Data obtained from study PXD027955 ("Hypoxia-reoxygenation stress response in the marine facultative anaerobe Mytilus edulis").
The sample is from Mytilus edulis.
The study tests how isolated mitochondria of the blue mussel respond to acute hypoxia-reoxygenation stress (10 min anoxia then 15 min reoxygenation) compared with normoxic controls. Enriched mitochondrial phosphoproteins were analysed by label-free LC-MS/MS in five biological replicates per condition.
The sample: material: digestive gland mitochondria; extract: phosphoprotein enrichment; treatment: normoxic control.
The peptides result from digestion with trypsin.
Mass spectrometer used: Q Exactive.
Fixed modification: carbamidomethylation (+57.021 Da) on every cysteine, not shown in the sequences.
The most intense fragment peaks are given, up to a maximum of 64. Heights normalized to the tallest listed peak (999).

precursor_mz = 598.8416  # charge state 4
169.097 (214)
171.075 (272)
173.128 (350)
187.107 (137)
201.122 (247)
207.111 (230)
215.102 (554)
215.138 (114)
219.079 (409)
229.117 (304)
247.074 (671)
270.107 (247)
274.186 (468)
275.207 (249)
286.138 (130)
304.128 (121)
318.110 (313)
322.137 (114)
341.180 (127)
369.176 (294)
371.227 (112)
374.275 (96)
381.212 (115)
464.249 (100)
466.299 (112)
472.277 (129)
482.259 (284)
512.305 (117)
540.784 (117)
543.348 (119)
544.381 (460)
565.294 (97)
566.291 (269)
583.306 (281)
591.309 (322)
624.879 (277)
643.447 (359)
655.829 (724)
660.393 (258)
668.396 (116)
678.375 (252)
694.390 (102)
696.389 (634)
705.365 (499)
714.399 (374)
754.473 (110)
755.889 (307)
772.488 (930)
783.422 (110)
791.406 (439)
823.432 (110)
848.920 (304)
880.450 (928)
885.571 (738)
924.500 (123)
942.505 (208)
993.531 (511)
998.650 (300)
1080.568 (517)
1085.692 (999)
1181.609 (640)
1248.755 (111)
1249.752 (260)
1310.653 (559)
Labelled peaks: 275.207 -> y2 +KK; 374.275 -> y3 +V; 544.381 -> y5 +GL; 643.447 -> y6 +V; 772.488 -> y7 +E; 885.571 -> y8 +I; 998.650 -> y9 +L; 1085.692 -> y10 +S; 543.348 -> y10^2+; 1248.755 -> y11 +Y; 624.879 -> y11^2+; 660.393 -> y12^2+ +A; 783.422 -> y14^2+ +DM; 371.227 -> b3 +EIK; 714.399 -> b6 +ETL; 942.505 -> b8 +ID; 754.473 -> y7-18; 482.259 -> b4-18; 583.306 -> b5-18; 696.389 -> b6-18; 924.500 -> b8-18; 215.138 -> a2; 304.128 -> int AYS-18; 318.110 -> int DMA; 322.137 -> int AYS; 472.277 -> int IKET
Likeliest peptide: EIKETLIDMAYSLIEVGLVKK
Confidence in the match: 0.99
Also possible: none in contention
Formula: C109H186N24O33S
Calculated mass: 2391.3335 Da
Precursor mass error: +1.6 ppm
Cleavages seen: 14 of 20
Likely also present: VDATVETSLGEKYEVR [z=3] - 215.102 -> b2; 274.186 -> y2; 286.138 -> b3; 566.291 -> y4; 823.432 -> y6; 880.450 -> y7; 993.531 -> y8; 1080.568 -> y9; 1181.609 -> y10; 1310.653 -> y11